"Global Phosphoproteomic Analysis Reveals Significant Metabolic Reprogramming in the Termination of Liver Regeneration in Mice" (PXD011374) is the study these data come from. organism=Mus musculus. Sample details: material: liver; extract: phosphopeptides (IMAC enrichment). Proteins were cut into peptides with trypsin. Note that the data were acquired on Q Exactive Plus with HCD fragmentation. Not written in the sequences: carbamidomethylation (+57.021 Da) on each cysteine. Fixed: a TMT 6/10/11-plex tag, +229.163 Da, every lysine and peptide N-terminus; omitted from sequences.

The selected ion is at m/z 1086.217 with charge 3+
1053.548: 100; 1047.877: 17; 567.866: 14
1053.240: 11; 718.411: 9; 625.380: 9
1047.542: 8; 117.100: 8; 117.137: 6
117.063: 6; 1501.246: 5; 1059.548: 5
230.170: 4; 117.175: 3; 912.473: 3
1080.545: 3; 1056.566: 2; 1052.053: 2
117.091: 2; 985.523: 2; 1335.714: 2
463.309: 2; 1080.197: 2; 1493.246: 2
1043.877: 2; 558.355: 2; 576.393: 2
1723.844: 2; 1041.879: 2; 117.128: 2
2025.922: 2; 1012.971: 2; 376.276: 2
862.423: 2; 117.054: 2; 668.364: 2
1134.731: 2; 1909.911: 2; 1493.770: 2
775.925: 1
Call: TARPNSEAPLS(ph)GSEDADDSNKLSK
Confidence: 0.90
Share of listed intensity explained: 67% | Bonds covered: 11 of 23 | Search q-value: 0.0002 | Source protein: Eukaryotic translation initiation factor 5B (Eif5b, Q05D44) | Location: 127-150 | Order taken from the database: T1-R3, P4-E7, P9-S11, G12-E14, A16-D17, S19-K21
Fragment ions: 230.170 = whole tag; 376.276 = y1; 463.309 = y2; 558.355 = b3; 567.866 = y6 2+; 576.393 = y3; 625.380 = y7 2+; 668.364 = b11-H3PO4 2+; 718.411 = y9 2+; 775.925 = y10 2+; 862.423 = b15-H3PO4 2+; 912.473 = y13 2+; 985.523 = b7; 1012.971 = b18-H3PO4 2+; 1052.053 = y16-H3PO4 2+; 1053.548 = precursor-H3PO4 3+; 1056.566 = b8; 1080.545 = precursor-NH3 3+; 1134.731 = y6; 1335.714 = b11-H3PO4; 1723.844 = b15-H3PO4; 1909.911 = b17-H3PO4